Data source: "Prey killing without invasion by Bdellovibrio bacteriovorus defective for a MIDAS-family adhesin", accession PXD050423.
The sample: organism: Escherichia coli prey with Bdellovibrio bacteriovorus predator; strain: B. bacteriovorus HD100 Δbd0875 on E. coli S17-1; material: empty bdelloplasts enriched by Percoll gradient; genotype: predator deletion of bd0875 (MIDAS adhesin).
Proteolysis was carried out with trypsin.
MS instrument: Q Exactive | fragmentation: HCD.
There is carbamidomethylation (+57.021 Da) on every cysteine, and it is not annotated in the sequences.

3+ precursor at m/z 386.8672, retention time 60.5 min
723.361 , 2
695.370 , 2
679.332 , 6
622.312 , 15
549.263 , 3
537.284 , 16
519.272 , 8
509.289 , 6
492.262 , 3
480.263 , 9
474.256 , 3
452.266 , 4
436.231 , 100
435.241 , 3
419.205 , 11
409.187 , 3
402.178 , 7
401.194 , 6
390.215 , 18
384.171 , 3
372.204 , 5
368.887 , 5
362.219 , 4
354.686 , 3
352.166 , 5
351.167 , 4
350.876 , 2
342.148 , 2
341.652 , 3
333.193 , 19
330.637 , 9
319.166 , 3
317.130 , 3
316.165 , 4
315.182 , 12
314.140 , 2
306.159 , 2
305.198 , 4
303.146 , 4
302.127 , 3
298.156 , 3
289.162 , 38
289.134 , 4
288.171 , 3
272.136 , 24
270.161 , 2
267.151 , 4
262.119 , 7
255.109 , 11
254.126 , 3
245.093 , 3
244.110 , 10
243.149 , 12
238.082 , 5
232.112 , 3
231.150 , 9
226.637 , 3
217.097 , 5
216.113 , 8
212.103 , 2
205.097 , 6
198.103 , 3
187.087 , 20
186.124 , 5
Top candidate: KGFFGWFNR
Confidence: 0.99
Precursor error: +2.3 ppm | Cleavages seen: 6 of 8 | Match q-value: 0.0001 | Neutral mass: 1157.580 Da
Matched peaks: b2 = 186.124, internal GF = 205.097, internal GW-CO = 216.113, internal GW = 244.110, internal FN = 262.119, y2-NH3 = 272.136, y2 = 289.162, y4-NH3++ = 303.146, a3 = 305.198, b3-H2O = 315.182, b3-NH3 = 316.165, b3 = 333.193, internal GFF = 352.166, internal GFFG = 409.187, y3-NH3 = 419.205, y3 = 436.231, a4 = 452.266, b4 = 480.263, a5 = 509.289, b5-H2O = 519.272, b5 = 537.284, y4 = 622.312, y5 = 679.332, a6 = 695.370, b6 = 723.361